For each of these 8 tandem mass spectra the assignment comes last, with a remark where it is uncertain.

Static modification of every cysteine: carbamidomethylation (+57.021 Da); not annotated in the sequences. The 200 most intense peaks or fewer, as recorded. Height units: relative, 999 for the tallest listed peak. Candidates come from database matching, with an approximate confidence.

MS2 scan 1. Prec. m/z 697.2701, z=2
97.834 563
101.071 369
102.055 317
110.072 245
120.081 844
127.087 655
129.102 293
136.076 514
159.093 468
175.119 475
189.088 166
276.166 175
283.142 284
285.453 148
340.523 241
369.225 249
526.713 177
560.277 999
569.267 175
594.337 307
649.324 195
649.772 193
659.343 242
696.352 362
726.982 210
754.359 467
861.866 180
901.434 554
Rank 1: unknown

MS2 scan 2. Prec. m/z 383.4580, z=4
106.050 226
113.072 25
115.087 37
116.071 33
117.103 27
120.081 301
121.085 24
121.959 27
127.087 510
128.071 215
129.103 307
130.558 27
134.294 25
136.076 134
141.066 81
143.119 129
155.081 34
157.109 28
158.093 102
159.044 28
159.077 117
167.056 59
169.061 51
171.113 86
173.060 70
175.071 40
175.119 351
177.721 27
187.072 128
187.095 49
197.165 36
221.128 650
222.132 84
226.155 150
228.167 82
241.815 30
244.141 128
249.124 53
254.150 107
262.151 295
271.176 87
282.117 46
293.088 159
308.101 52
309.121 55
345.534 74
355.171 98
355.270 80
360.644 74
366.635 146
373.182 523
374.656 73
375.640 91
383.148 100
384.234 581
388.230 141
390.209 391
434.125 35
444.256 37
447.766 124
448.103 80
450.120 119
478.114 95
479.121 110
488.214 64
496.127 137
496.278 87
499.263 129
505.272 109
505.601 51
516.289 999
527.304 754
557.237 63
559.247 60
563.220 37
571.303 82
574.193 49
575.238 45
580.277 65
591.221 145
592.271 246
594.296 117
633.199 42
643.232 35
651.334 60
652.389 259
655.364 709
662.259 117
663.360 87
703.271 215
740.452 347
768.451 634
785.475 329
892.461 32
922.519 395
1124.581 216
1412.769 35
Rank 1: unknown

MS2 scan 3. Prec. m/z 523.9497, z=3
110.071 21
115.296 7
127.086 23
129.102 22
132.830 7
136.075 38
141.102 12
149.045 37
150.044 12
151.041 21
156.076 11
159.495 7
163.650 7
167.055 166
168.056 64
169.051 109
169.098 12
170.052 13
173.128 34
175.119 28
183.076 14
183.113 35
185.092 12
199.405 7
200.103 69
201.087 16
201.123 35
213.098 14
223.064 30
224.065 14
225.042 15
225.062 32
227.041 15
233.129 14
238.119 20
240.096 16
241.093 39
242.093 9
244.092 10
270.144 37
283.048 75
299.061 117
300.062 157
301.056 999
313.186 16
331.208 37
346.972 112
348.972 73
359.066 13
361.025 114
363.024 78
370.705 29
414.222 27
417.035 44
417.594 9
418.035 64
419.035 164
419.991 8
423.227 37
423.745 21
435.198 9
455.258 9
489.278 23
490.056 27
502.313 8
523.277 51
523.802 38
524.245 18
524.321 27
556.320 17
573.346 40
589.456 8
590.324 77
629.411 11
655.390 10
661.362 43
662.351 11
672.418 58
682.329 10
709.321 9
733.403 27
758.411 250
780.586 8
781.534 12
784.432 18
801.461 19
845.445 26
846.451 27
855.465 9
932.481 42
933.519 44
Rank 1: no peptide assigned

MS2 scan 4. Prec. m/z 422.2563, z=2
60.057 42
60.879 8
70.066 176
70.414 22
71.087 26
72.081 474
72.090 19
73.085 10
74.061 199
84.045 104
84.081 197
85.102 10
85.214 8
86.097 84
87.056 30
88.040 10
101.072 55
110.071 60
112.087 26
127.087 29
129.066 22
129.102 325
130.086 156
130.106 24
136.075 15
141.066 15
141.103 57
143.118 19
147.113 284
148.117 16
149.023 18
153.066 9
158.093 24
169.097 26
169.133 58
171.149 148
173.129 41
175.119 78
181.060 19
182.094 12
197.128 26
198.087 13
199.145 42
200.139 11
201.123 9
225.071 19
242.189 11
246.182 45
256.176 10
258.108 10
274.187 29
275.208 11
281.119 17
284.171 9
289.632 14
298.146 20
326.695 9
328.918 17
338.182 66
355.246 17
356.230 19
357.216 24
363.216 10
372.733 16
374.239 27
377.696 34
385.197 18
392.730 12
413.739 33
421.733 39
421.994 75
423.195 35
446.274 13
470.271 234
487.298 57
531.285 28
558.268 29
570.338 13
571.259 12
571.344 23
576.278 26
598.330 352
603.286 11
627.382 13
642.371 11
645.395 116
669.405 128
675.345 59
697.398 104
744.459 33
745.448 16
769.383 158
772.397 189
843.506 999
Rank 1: RVVDQVK
Confidence: low, 55%
Interpreted peaks:
| m/z | ion |
|---|---|
| 147.113 | y1 |
| 246.182 | y2 |
| 374.239 | y3 |
| 256.176 | b2 |
| 355.246 | b3 |
| 470.271 | b4 |
| 598.330 | b5 |
| 697.398 | b6 |
| 129.102 | y1-H2O |
| 130.086 | y1-NH3 |
| 356.230 | y3-H2O |
| 357.216 | y3-NH3 |
| 570.338 | a5 |
| 669.405 | a6 |
| 413.739 | precursor-NH3^2+ |
| 843.506 | precursor |
| 72.081 | Imm-V |
| 84.045 | Imm-Q-NH3 |
| 84.081 | Imm-K-NH3 |
| 88.040 | Imm-D |
| 101.072 | Imm-Q |
| 112.087 | Imm-R-NH3 |
| 73.085 | Imm-V 13C |
| 130.106 | y1-H2O 13C |
| 148.117 | y1 13C |

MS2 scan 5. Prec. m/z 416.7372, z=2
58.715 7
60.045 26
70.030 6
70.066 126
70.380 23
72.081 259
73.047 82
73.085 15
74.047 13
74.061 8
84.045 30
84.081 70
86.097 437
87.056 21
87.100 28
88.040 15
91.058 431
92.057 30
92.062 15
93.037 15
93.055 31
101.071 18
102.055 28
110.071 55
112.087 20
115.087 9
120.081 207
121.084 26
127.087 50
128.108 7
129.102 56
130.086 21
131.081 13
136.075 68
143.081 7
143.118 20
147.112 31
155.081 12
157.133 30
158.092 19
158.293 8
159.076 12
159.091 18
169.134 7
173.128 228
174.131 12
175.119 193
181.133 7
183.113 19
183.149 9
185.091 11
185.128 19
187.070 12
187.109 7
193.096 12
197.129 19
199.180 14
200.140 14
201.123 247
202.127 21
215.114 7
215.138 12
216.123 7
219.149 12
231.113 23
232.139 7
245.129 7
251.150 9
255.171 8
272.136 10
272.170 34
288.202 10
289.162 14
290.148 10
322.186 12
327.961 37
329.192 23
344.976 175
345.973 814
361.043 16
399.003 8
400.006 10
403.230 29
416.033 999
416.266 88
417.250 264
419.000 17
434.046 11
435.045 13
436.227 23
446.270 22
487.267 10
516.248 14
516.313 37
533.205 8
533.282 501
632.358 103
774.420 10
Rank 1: SLVPFNR
Confidence: moderate, 75%
Interpreted peaks:
| m/z | ion |
|---|---|
| 175.119 | y1 |
| 289.162 | y2 |
| 436.227 | y3 |
| 533.282 | y4 |
| 201.123 | b2 |
| 158.092 | y1-NH3 |
| 272.136 | y2-NH3 |
| 183.113 | b2-H2O |
| 60.045 | a1 |
| 173.128 | a2 |
| 169.134 | internal VP-CO |
| 197.129 | internal VP |
| 245.129 | internal PF |
| 70.066 | Imm-P |
| 72.081 | Imm-V |
| 86.097 | Imm-L/I |
| 87.056 | Imm-N |
| 112.087 | Imm-R-NH3 |
| 120.081 | Imm-F |
| 73.085 | Imm-V 13C |
| 87.100 | Imm-L/I 13C |
| 121.084 | Imm-F 13C |
| 174.131 | a2 13C |
| 202.127 | b2 13C |

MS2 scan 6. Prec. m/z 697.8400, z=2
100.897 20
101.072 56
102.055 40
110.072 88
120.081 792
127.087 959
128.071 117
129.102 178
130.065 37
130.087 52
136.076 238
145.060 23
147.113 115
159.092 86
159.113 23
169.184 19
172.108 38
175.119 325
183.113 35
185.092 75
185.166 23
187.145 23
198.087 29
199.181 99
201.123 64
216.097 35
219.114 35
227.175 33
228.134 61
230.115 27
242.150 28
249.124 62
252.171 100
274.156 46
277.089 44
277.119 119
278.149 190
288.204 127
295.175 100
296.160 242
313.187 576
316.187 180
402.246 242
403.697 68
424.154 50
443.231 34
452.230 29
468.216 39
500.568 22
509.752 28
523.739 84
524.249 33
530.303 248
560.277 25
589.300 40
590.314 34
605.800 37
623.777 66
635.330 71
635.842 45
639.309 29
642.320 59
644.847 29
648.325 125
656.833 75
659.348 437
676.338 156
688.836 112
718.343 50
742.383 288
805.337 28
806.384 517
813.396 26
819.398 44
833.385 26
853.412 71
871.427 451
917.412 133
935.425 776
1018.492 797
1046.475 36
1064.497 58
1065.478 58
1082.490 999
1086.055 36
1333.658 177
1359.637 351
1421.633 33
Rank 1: none found

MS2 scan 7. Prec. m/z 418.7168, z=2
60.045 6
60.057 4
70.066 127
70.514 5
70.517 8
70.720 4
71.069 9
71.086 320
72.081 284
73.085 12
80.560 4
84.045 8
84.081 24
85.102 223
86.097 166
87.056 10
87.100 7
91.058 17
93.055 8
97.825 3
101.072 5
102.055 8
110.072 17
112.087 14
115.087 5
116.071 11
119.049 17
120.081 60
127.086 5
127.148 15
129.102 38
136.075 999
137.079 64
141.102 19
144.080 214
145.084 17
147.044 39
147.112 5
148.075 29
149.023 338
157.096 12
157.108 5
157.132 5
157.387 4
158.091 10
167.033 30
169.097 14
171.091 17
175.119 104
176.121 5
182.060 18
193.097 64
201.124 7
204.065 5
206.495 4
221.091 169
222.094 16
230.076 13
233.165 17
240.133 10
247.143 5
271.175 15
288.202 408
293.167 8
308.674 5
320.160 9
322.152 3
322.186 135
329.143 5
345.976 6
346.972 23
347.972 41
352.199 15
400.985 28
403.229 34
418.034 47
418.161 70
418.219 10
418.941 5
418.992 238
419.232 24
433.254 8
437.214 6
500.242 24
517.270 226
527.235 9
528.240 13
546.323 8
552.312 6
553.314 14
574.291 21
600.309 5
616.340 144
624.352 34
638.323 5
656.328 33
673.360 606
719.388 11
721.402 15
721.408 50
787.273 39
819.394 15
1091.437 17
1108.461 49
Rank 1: YGVNDLR
Confidence: high, 95%
Interpreted peaks:
| m/z | ion |
|---|---|
| 175.119 | y1 |
| 288.202 | y2 |
| 403.229 | y3 |
| 517.270 | y4 |
| 616.340 | y5 |
| 308.674 | y5^2+ |
| 673.360 | y6 |
| 221.091 | b2 |
| 320.160 | b3 |
| 157.108 | y1-H2O |
| 158.091 | y1-NH3 |
| 271.175 | y2-NH3 |
| 500.242 | y4-NH3 |
| 656.328 | y6-NH3 |
| 193.097 | a2 |
| 129.102 | internal GV-CO |
| 157.096 | internal GV |
| 230.076 | internal ND |
| 329.143 | internal VND |
| 72.081 | Imm-V |
| 86.097 | Imm-L/I |
| 87.056 | Imm-N |
| 112.087 | Imm-R-NH3 |
| 136.075 | Imm-Y |
| 73.085 | Imm-V 13C |
| 87.100 | Imm-L/I 13C |
| 137.079 | Imm-Y 13C |
| 176.121 | y1 13C |
| 222.094 | b2 13C |

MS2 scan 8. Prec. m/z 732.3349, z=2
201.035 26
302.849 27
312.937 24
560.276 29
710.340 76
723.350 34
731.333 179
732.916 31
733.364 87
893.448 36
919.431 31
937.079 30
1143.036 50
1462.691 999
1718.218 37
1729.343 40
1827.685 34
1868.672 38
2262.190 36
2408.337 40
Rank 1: unidentified

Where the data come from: The biological source of the sample is Pseudomonas aeruginosa BWHPSA046. Protease for the digest: trypsin. MS used: Q Exactive Plus. Multiply charged fragments may be listed at their singly charged m/z, since the data were charge-deconvoluted.